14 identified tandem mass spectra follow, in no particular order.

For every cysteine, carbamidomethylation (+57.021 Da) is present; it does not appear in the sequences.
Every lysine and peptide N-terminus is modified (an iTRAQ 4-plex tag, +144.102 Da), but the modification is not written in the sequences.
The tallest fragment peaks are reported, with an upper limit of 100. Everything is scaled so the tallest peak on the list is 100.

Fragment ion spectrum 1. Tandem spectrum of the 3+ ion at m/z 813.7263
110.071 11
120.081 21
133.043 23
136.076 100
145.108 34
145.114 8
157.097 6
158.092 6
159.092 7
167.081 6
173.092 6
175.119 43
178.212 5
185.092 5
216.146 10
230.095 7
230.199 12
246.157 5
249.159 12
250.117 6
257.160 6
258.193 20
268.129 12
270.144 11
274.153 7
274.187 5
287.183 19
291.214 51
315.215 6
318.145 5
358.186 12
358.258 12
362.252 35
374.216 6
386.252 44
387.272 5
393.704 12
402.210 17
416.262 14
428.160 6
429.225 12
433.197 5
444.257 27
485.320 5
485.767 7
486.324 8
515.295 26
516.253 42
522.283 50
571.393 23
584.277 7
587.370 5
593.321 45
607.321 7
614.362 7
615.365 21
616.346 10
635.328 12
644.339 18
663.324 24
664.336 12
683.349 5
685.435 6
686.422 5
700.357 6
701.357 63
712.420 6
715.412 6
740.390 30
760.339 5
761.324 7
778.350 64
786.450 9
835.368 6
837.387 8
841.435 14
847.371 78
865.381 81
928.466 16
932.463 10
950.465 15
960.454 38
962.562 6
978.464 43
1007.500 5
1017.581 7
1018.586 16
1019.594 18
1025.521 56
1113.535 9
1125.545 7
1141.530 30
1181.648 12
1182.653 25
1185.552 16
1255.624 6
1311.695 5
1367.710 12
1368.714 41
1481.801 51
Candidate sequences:
  EGANFDSIYICPSTFACAK 99%
Modifications: only the fixed ones | Monoisotopic mass: 2438.1490 Da | Protein's organism: Mus musculus
Peak identities:
mz,ion
136.08,immonium Y
865.38,b7
847.37,b7-H2O
778.35,b6
1025.52,y8
291.21,y1
522.28,y3
593.32,y4
978.46,b8
516.25,b4
960.45,b8-H2O
362.25,y2
145.11,tag ion
1141.53,b9
740.39,y5
663.32,b5
133.04,immonium C(cam)
120.08,immonium F
402.21,b3
1185.55,y9
928.47,y7
950.47,a8
841.44,y6
635.33,a5
1113.54,a9
837.39,a7
274.15,b1
584.28,y9-H2O²⁺
761.32,b6-NH3
157.10,PS-CO internal
167.08,PS-H2O internal
374.22,a3
760.34,b6-H2O
185.09,PS internal
274.19,y1-NH3
246.16,a1

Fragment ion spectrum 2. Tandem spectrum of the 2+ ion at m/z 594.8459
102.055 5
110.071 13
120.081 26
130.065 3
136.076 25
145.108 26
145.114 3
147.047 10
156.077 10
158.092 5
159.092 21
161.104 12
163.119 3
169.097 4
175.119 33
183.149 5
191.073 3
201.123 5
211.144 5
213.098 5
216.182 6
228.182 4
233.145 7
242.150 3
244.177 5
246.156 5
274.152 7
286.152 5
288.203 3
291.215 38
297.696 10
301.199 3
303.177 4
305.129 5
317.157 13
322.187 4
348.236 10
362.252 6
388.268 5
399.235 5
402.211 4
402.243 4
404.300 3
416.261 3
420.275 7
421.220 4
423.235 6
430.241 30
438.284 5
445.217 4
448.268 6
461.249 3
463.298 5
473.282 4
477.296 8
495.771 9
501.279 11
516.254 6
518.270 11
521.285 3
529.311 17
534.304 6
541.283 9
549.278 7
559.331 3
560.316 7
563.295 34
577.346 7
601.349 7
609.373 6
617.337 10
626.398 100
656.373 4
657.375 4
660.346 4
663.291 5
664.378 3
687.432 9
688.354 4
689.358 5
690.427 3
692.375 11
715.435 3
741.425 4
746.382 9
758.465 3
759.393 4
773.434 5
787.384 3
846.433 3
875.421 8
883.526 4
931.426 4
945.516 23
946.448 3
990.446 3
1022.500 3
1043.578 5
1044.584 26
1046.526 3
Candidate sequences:
  VGFDPILQR 99%
Modifications: only the fixed ones | Monoisotopic mass: 1187.6784 Da | Protein's organism: Mus musculus
Peak identities:
mz,ion
626.40,y5
563.30,b4
175.12,y1
120.08,immonium F
145.11,tag ion
945.52,y8
420.28,a3
609.37,y5-NH3
216.18,a1
448.27,b3
286.15,y2-NH3
158.09,y1-NH3
244.18,b1
773.43,b6
399.24,y3-NH3
660.35,b5
741.43,y6
303.18,y2
416.26,y3
301.20,b2

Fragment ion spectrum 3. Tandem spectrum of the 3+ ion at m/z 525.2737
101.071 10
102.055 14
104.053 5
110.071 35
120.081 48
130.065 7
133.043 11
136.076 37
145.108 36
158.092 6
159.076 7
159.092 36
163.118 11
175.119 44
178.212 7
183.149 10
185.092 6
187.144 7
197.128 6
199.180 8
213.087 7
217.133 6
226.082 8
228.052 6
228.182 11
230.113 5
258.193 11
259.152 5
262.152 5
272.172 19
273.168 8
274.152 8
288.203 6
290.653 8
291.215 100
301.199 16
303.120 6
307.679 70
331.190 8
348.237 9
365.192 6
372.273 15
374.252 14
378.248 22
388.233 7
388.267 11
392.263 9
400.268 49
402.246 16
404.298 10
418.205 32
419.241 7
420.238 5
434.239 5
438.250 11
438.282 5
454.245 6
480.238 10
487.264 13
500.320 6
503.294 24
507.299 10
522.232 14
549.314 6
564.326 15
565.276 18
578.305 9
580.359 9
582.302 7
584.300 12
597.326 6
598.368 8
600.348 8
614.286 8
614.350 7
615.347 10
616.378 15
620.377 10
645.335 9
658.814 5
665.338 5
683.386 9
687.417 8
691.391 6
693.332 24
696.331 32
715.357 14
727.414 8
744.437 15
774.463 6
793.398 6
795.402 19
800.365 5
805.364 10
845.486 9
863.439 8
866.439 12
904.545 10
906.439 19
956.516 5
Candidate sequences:
  LIEDTEDWRPR 99%
Modifications: only the fixed ones | Monoisotopic mass: 1572.8018 Da | Protein's organism: Mus musculus
Peak identities:
mz,ion
307.68,y4²⁺
175.12,y1
145.11,tag ion
159.09,immonium W
272.17,y2
102.06,immonium E
258.19,b1
480.24,y7²⁺
615.35,b4
614.35,y4
365.19,y5²⁺
158.09,y1-NH3
500.32,b3
658.81,y10²⁺

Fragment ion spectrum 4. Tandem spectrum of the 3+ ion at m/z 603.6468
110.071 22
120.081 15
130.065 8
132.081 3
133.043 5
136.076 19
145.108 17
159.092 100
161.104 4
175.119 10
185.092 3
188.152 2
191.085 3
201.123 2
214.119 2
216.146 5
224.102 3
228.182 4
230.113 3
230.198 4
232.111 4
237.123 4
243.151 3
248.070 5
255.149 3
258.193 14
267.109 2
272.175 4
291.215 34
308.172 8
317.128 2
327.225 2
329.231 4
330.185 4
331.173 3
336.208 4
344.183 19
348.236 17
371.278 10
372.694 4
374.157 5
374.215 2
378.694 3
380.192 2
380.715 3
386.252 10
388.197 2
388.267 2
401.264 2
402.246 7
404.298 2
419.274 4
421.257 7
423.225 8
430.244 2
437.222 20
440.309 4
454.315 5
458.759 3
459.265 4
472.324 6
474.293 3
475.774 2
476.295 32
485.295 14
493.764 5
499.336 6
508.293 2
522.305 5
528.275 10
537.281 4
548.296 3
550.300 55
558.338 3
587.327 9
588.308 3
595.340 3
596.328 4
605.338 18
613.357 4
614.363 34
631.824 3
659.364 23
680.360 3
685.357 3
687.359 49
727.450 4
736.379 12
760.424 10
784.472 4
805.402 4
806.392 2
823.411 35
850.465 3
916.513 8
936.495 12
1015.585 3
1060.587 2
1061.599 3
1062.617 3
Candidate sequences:
  YLEHWLSMEGQK 99%
Modifications: only the fixed ones | Monoisotopic mass: 1807.9171 Da | Protein's organism: Mus musculus
Peak identities:
mz,ion
159.09,immonium W
550.30,b3
687.36,b4
823.41,y6
291.22,y1
476.30,y3
659.36,a4
110.07,immonium H
437.22,b5²⁺
136.08,immonium Y
344.18,b4²⁺
605.34,y4
145.11,tag ion
736.38,y5
936.50,y7
528.28,b7-H2O²⁺
587.33,y4-H2O
308.17,b1
421.26,b2
402.25,y2-NH3
493.76,b6²⁺
522.31,a3
537.28,b7²⁺
419.27,y2
459.27,y3-NH3
805.40,y6-H2O
588.31,y4-NH3
380.19,LEH internal
401.26,y2-H2O
201.12,LS internal
267.11,EH internal
806.39,y6-NH3

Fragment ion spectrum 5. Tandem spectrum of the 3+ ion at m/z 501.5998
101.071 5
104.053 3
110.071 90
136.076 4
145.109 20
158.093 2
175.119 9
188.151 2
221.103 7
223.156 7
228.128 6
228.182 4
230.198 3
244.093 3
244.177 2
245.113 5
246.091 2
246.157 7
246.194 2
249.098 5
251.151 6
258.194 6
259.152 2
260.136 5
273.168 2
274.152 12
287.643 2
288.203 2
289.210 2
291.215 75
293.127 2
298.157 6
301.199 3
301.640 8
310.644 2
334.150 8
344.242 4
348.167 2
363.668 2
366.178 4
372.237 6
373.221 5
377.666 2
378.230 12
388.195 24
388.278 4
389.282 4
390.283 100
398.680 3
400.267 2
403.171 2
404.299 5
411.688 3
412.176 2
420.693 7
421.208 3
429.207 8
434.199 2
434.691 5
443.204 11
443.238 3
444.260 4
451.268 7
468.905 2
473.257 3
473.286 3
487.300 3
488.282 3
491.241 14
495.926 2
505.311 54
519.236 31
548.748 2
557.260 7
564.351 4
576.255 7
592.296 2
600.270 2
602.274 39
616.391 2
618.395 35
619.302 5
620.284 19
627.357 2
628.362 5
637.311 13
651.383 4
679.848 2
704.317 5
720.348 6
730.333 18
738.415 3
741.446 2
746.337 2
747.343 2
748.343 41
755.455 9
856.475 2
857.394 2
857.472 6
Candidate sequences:
  ENMTQHLDVK 99%
Modifications: only the fixed ones | Monoisotopic mass: 1501.7802 Da | Protein's organism: Mus musculus
Peak identities:
mz,ion
390.28,y2
110.07,immonium H
291.22,y1
505.31,y3
748.34,b5
602.27,b4-H2O
618.40,y4
519.24,b3
388.20,b2
145.11,tag ion
620.28,b4
730.33,b5-H2O
491.24,a3
378.23,y5²⁺
274.15,b1
443.20,b6²⁺
755.46,y5
223.16,HL-CO internal
557.26,b8²⁺
246.16,a1
720.35,a5
251.15,HL internal
101.07,immonium Q
434.69,b6-NH3²⁺
366.18,HLD internal
487.30,y3-H2O
104.05,immonium M
488.28,y3-NH3
495.93,p-NH3³⁺
548.75,b8-NH3²⁺
246.09,NM internal
434.20,b6-H2O²⁺

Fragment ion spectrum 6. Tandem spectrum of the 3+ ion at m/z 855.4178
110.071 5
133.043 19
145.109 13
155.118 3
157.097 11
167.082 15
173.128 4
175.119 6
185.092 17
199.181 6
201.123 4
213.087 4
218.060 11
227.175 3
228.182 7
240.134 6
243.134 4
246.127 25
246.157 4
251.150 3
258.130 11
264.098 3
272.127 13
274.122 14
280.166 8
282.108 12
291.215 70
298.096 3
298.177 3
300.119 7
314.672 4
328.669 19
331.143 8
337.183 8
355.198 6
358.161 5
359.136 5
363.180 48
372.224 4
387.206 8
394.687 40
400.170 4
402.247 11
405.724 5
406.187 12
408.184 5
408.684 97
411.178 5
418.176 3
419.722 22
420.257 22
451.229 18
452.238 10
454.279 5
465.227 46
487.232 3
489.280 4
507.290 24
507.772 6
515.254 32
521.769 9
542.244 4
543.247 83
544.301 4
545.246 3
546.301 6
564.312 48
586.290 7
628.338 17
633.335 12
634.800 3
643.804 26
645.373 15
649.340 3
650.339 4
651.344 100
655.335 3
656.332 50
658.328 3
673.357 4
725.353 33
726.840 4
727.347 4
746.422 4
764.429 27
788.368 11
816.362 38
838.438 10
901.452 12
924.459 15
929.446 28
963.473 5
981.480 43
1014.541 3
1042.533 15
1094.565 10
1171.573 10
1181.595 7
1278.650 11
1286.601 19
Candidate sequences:
  TCHLCLLEDPSLGCISGSEK 99%
Modifications: only the fixed ones | Monoisotopic mass: 2563.2324 Da | Protein's organism: Mus musculus
Peak identities:
mz,ion
651.34,y5
408.68,b5²⁺
543.25,b3
291.22,y1
656.33,b4
564.31,y4
465.23,b6²⁺
981.48,y8
816.36,b5
515.25,a3
929.45,b6
764.43,y6
643.80,b9²⁺
246.13,LC-CO internal
507.29,y3
420.26,y2
328.67,b4²⁺
133.04,immonium C(cam)
1286.60,b9
185.09,PS internal
628.34,a4
167.08,PS-H2O internal
1042.53,b7
924.46,y7
274.12,LC internal
272.13,b3²⁺
145.11,tag ion
406.19,b2
282.11,DPS-H2O internal
901.45,a6
633.34,y5-H2O
218.06,GC internal
788.37,a5
157.10,PS-CO internal
1278.65,y11
402.25,y2-H2O
1094.57,y9
1171.57,b8
521.77,b7²⁺
387.21,LCL internal
280.17,PSL-H2O internal
331.14,LGC internal
1181.60,y10
300.12,DPS internal
586.29,b8²⁺
546.30,y4-H2O
199.18,LL-CO internal
355.20,PSLG internal
358.16,LED internal
963.47,y8-H2O
411.18,CHL internal
110.07,immonium H
213.09,DP internal
727.35,b11-H2O²⁺ iso1
201.12,SL internal
726.84,b11-H2O²⁺
246.16,b1
746.42,y6-H2O
243.13,LE internal
489.28,y3-H2O
173.13,SL-CO internal
227.18,LL internal
1014.54,a7
298.10,CH internal
298.18,PSL internal
418.18,SLGC internal
634.80,b9-H2O²⁺
251.15,HL internal

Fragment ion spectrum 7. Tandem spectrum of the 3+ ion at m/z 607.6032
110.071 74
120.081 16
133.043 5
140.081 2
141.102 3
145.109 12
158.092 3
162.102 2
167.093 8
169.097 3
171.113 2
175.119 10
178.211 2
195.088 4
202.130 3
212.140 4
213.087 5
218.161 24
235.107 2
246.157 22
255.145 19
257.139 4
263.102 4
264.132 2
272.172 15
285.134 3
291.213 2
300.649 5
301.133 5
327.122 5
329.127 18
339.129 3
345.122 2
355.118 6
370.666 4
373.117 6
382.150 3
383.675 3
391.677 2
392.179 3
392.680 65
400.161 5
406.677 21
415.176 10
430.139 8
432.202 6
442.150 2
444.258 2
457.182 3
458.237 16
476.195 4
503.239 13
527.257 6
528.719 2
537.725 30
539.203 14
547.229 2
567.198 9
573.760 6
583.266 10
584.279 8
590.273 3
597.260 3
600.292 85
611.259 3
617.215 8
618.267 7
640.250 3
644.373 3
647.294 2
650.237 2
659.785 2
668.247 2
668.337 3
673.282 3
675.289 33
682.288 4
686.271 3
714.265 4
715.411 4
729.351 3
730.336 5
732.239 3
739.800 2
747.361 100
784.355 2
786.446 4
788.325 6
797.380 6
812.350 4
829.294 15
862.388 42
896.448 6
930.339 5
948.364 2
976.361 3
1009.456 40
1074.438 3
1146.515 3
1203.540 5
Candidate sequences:
  TPDCGHFDFPACPR 99%
Modifications: only the fixed ones | Monoisotopic mass: 1819.7892 Da | Protein's organism: Mus musculus
Peak identities:
mz,ion
747.36,y6
600.29,y5
110.07,immonium H
862.39,y7
1009.46,y8
675.29,b5
537.73,b8²⁺
218.16,a1
246.16,b1
406.68,b6²⁺
255.15,y2-NH3
329.13,PAC internal
458.24,b3
120.08,immonium F
272.17,y2
503.24,y4
145.11,tag ion
583.27,y5-NH3
175.12,y1
415.18,y3-NH3
567.20,PDCGH internal
430.14,PDCG internal
167.09,GH-CO internal
618.27,b4
355.12,CGH internal
432.20,y3
373.12,PDC internal
573.76,y9²⁺
788.33,y13²⁺
300.65,y5²⁺
1203.54,y10
133.04,immonium C(cam)
400.16,HFD internal
213.09,PD internal
730.34,y6-NH3
195.09,GH internal
682.29,y11²⁺
257.14,HF-CO internal
812.35,b6
714.27,PDCGHF internal
263.10,FD internal
476.20,FPAC internal
1146.52,y9
611.26,b9²⁺
285.13,HF internal
590.27,a4
169.10,PA internal
1074.44,b8
673.28,y11-H2O²⁺
141.10,PA-CO internal
158.09,y1-NH3
457.18,GHFD internal
235.11,FD-CO internal
647.29,a5
528.72,b8-H2O²⁺
784.36,a6
659.79,b10²⁺
739.80,y12²⁺
547.23,HFDF internal

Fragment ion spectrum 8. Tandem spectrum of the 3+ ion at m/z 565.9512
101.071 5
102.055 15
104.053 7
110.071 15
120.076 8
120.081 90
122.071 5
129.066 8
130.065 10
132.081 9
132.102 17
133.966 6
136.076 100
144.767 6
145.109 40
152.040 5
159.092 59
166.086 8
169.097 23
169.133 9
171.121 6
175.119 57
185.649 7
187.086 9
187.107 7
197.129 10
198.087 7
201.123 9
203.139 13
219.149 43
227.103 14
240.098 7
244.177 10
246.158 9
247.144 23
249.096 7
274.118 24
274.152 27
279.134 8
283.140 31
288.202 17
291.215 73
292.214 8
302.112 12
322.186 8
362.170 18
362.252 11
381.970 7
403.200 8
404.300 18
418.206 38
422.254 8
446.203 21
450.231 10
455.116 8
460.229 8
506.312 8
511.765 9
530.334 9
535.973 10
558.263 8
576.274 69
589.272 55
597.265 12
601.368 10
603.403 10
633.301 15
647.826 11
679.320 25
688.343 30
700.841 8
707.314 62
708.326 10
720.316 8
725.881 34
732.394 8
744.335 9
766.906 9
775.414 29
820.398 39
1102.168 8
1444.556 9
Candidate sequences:
  TGDTGMLPANYVEAI 99%
Modifications: only the fixed ones | Monoisotopic mass: 1694.8307 Da | Protein's organism: Mus musculus
Peak identities:
mz,ion
136.08,immonium Y
576.27,b5
707.31,b6
145.11,tag ion
820.40,b7
418.21,b3
283.14,PAN internal
679.32,a6
446.20,PANY internal
132.10,y1
102.06,immonium E
203.14,y2
246.16,b1
403.20,TGML internal
558.26,b5-H2O
104.05,immonium M

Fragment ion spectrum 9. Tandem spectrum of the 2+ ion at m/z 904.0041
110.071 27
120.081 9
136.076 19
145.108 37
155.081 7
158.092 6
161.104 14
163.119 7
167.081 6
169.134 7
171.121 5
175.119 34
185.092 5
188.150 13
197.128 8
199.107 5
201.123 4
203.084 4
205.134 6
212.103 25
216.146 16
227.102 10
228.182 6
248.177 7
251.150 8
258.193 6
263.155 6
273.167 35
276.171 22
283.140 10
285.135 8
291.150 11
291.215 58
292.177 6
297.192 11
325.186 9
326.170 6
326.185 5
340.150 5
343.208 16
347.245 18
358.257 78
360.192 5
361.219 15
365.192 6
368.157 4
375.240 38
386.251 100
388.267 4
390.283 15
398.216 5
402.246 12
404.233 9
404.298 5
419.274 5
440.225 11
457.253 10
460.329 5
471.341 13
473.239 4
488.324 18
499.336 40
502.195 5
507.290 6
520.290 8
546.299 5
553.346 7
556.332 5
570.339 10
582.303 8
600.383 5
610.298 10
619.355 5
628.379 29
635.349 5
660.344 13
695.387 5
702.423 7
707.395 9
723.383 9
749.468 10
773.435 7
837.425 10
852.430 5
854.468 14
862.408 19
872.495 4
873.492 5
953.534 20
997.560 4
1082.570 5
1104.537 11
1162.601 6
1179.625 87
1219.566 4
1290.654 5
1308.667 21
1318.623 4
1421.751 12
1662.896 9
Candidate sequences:
  AGLLEPEVFHLNPAR 99%
Modifications: only the fixed ones | Monoisotopic mass: 1805.9910 Da | Protein's organism: Mus musculus
Peak identities:
mz,ion
386.25,b3
1179.63,y10
358.26,a3
499.34,b4
145.11,tag ion
273.17,b2
175.12,y1
628.38,b5
110.07,immonium H
212.10,NP internal
1308.67,y11
953.53,b8
216.15,b1
343.21,y3
854.47,b7
188.15,a1
471.34,a4
1421.75,y12
440.23,y4-NH3
283.14,NPA internal
227.10,EP internal
570.34,y5
837.43,y7-NH3
457.25,y4
610.30,PEVFH internal
707.40,y6
723.38,PEVFHL internal
120.08,immonium F
325.19,LNP internal
251.15,HL internal
285.14,FH internal
326.17,PEV internal
158.09,y1-NH3
365.19,HLN internal
1162.60,y10-NH3
1290.65,y11-H2O
1082.57,y9
398.22,FHL internal
600.38,a5
199.11,EP-CO internal
326.19,y3-NH3
473.24,PEVF internal

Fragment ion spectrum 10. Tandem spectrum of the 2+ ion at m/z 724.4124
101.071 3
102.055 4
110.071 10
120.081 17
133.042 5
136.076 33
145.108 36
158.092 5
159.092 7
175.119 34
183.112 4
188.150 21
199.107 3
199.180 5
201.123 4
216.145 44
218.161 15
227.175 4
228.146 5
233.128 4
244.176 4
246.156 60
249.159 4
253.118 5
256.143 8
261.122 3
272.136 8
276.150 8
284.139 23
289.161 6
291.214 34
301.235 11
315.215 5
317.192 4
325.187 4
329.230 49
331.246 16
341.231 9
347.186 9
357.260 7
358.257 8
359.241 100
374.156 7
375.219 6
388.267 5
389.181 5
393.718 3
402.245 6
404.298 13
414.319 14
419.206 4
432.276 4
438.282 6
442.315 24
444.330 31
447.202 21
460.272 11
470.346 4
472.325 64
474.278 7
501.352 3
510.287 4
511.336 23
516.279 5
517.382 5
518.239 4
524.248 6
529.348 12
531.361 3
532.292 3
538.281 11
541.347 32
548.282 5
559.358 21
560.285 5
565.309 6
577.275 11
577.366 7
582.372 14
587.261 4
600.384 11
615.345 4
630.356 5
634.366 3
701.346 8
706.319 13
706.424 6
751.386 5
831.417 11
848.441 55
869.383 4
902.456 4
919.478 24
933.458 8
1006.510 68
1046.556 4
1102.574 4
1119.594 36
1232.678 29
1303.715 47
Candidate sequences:
  ALLSAPWYLNR 99%
Modifications: only the fixed ones | Monoisotopic mass: 1446.8105 Da | Protein's organism: Mus musculus
Peak identities:
mz,ion
1006.51,y8
848.44,y6
329.23,b2
216.15,b1
145.11,tag ion
1119.59,y9
175.12,y1
136.08,immonium Y
1232.68,y10
919.48,y7
442.32,b3
511.34,b4-H2O
284.14,PW internal
447.20,PWY internal
188.15,a1
414.32,a3
582.37,b5-H2O
529.35,b4
831.42,y6-NH3
301.24,a2
577.28,WYLN internal
600.38,b5
272.14,y2-NH3
256.14,PW-CO internal
159.09,immonium W
565.31,y4
402.25,y3
289.16,y2
199.18,LL-CO internal
158.09,y1-NH3
548.28,y4-NH3
560.29,PWYL internal
751.39,y5
902.46,y7-NH3
183.11,LS-H2O internal
201.12,LS internal
227.18,LL internal
518.24,APWY internal
1102.57,y9-NH3
501.35,a4

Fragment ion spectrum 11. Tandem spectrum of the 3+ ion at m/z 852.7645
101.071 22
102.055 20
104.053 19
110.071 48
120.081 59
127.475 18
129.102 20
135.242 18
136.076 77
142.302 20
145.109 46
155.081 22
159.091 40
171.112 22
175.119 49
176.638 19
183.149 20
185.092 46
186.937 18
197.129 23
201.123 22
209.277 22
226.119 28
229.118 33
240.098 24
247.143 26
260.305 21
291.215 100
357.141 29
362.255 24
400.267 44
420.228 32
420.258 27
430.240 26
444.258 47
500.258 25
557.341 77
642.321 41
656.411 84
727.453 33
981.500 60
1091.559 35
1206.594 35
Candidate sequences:
  AVEIVAQEMMTDLPSTFEEK 90%
Modifications: only the fixed ones | Monoisotopic mass: 2555.2743 Da | Protein's organism: Mus musculus
Peak identities:
mz,ion
291.22,y1
656.41,b5
557.34,b4
981.50,y7
120.08,immonium F
444.26,b3
145.11,tag ion
727.45,b6
420.26,y2
101.07,immonium Q
102.06,immonium E
104.05,immonium M

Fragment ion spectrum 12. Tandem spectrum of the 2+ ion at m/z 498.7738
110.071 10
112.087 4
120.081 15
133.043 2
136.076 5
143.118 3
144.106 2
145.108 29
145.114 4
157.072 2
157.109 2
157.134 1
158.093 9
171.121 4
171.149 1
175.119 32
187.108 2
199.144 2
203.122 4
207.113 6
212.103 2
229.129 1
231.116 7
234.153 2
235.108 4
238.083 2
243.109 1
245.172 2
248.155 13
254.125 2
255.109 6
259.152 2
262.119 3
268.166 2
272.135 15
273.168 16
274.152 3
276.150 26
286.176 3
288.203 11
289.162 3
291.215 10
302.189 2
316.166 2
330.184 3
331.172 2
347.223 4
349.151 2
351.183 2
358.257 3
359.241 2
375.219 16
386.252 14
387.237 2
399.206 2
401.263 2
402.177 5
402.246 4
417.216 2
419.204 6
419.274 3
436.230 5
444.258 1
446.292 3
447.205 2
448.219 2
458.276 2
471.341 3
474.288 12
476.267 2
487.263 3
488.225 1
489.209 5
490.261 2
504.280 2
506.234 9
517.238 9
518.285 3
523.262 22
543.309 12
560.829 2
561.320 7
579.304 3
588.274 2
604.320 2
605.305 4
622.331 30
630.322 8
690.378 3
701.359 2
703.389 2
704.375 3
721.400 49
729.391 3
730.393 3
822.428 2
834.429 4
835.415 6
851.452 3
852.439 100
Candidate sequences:
  MVVSFNR 99%
Modifications: only the fixed ones | Monoisotopic mass: 995.5344 Da
Peak identities:
mz,ion
721.40,y6
175.12,y1
622.33,y5
145.11,tag ion
276.15,b1
523.26,y4
375.22,b2
120.08,immonium F
272.14,y2-NH3
248.16,a1
543.31,b4-H2O
474.29,b3
506.23,y4-NH3
158.09,y1-NH3
561.32,b4
419.20,y3-NH3
207.11,SF-CO internal
436.23,y3
235.11,SF internal
605.31,y5-NH3
347.22,a2
112.09,immonium R-NH3
446.29,a3
704.38,y6-NH3
289.16,y2
286.18,VVS internal
690.38,b5-H2O
262.12,FN internal
490.26,p-NH3²⁺
703.39,y6-H2O
157.11,y1-H2O
822.43,b6
604.32,y5-H2O
199.14,VV internal
349.15,SFN internal
448.22,VSFN internal
268.17,VVS-H2O internal
187.11,VS internal
171.15,VV-CO internal

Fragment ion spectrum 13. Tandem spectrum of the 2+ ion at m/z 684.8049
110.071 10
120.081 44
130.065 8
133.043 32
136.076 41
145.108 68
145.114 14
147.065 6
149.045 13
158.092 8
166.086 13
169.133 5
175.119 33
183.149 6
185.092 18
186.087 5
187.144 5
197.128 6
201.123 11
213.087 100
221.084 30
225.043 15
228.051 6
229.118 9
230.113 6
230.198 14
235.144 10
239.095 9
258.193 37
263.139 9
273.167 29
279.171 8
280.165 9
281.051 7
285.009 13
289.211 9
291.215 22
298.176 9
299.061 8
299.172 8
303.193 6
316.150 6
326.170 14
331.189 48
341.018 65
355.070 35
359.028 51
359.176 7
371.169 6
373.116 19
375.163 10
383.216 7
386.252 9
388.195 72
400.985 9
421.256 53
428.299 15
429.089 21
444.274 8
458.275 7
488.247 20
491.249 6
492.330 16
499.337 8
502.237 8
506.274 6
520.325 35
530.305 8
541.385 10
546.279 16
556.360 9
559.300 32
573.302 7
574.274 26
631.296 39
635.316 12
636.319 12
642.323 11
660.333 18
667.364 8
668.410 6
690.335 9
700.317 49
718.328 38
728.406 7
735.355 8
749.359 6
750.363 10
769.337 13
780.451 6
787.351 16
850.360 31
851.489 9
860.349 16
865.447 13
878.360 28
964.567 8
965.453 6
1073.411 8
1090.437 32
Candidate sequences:
  QDWGSCPDIF 99%
Modifications: only the fixed ones | Monoisotopic mass: 1367.5938 Da | Protein's organism: Mus musculus
Peak identities:
mz,ion
388.20,b2
145.11,tag ion
700.32,b5-H2O
120.08,immonium F
631.30,b4
718.33,b5
133.04,immonium C(cam)
1090.44,b8
850.36,a6
273.17,b1
878.36,b6
574.27,b3
373.12,CPD internal
546.28,a3
860.35,b6-H2O
326.17,PDI internal
166.09,y1
690.34,a5
1073.41,b8-NH3
279.17,y2
491.25,y4
371.17,b2-NH3

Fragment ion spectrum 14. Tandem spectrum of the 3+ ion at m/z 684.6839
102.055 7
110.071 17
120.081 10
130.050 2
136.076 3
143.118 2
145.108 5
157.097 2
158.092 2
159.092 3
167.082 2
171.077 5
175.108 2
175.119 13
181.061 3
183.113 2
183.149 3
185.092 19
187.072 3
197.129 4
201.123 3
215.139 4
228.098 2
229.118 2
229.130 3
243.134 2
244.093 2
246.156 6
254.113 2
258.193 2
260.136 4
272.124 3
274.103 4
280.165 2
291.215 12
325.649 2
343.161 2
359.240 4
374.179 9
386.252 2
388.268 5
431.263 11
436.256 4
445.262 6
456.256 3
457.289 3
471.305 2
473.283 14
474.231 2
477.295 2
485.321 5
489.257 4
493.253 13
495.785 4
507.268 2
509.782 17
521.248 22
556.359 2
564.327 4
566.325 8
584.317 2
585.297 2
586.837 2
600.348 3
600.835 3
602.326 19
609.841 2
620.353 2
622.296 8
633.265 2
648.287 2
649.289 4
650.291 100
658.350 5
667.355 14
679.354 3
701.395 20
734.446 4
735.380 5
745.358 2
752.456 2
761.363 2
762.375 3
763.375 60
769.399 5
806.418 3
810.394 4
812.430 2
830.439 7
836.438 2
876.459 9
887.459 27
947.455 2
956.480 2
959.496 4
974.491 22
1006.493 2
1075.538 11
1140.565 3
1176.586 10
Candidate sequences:
  DNFEIITTSGEVENLAR 99%
Modifications: only the fixed ones | Monoisotopic mass: 2051.0293 Da | Protein's organism: Mus musculus
Peak identities:
mz,ion
650.29,b4
763.38,b5
887.46,y8
974.49,y9
521.25,b3
701.40,y6
602.33,y5
473.28,y4
175.12,y1
493.25,a3
1075.54,y10
120.08,immonium F
1176.59,y11
374.18,b2
876.46,b6
622.30,a4
830.44,y7
102.06,immonium E
246.16,y2
145.11,tag ion
735.38,a5
215.14,IT internal
197.13,IT-H2O internal
959.50,b7-H2O
274.10,SGE internal
260.14,b1
359.24,y3
456.26,y4-NH3
187.07,GE internal
201.12,EV-CO internal
229.13,y2-NH3
244.09,EN internal
343.16,VEN internal
158.09,y1-NH3
956.48,y9-H2O
229.12,EV internal
585.30,y5-NH3
584.32,y5-H2O
633.27,b4-NH3
243.13,EI internal
812.43,y7-H2O
745.36,b5-H2O

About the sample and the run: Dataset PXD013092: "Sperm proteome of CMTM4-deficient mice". The sample material stems from Mus musculus. Sample conditions: material: sperm; itraq mix: Cmtm4 knockout and wild type. The peptides come from proteins digested with trypsin. Analysis was carried out on Q Exactive.